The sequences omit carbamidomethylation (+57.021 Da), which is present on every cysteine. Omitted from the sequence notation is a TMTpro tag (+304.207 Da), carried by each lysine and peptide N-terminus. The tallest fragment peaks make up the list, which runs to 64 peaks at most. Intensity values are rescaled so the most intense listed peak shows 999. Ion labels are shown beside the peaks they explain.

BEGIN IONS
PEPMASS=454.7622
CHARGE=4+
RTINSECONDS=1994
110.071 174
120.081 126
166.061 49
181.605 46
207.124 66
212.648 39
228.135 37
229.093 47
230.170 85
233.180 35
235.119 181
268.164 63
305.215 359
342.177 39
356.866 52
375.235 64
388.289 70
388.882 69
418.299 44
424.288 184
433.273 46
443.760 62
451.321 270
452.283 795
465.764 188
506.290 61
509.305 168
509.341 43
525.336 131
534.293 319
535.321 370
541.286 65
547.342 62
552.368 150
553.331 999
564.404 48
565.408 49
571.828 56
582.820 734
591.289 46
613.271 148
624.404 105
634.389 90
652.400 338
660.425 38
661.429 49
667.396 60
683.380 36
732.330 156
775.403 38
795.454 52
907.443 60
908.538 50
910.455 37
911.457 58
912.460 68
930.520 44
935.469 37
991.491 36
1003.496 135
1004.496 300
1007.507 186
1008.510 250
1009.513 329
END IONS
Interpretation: none found

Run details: Sample from Mus musculus. The study develops a luminescence-based high-throughput assay for GLUT4 translocation and identifies a small-molecule insulin sensitizer that acts through Unc119 proteins, independently of PPAR. Proteomics samples were TMTpro 16-plex labelled, pooled and fractionated, so each run holds a mix of conditions. Proteolytic enzyme: trypsin. The instrument was Orbitrap Eclipse, and the fragmentation method was HCD.